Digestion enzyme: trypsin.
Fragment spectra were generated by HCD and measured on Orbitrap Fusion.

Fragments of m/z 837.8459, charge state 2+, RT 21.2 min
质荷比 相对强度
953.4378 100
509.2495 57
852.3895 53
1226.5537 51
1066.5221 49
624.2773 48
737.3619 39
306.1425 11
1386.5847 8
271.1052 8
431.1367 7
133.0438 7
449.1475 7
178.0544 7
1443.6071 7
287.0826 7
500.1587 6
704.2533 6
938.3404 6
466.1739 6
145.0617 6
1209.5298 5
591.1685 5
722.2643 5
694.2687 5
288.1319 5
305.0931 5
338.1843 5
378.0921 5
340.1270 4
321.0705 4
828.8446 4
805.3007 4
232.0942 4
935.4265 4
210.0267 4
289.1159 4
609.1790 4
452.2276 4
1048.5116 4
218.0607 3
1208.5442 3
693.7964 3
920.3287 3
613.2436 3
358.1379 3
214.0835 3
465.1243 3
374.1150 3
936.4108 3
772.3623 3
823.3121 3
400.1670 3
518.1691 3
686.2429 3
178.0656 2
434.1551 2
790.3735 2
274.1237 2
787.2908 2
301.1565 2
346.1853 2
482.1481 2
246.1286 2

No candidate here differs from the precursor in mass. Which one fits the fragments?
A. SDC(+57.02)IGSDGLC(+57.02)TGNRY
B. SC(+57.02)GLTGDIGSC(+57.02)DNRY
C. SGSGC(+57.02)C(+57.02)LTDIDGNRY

SGSGC(+57.02)C(+57.02)LTDIDGNRY, labeled C.

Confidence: confident
Peak annotations: immonium C(cam) = 133.0438, b2 = 145.0617, b3-18 = 214.0835, internal GC(+57.02) = 218.0607, b3 = 232.0942, internal C(+57.02)L-28 = 246.1286, b4-18 = 271.1052, internal C(+57.02)L = 274.1237, internal SGC(+57.02)-18 = 287.0826, b4 = 289.1159, internal SGC(+57.02) = 305.0931, internal C(+57.02)C(+57.02) = 321.0705, y2 = 338.1843, internal GC(+57.02)C(+57.02) = 378.0921, b5-18 = 431.1367, internal C(+57.02)C(+57.02)L = 434.1551, b5 = 449.1475, y3 = 452.2276, internal SGC(+57.02)C(+57.02) = 465.1243, y4 = 509.2495, b6-18 = 591.1685, b6 = 609.1790, y5 = 624.2773, y11^2 = 693.7964, a7 = 694.2687, b7-18 = 704.2533, b7 = 722.2643, y6 = 737.3619, b8-18 = 805.3007, b8 = 823.3121, prec-18^2 = 828.8446, y7 = 852.3895, b9-18 = 920.3287, y8-18 = 935.4265, y8-17 = 936.4108, b9 = 938.3404, y8 = 953.4378, y9-18 = 1048.5116, y9 = 1066.5221, y10-18 = 1208.5442, y10-17 = 1209.5298, y10 = 1226.5537, y11 = 1386.5847, y12 = 1443.6071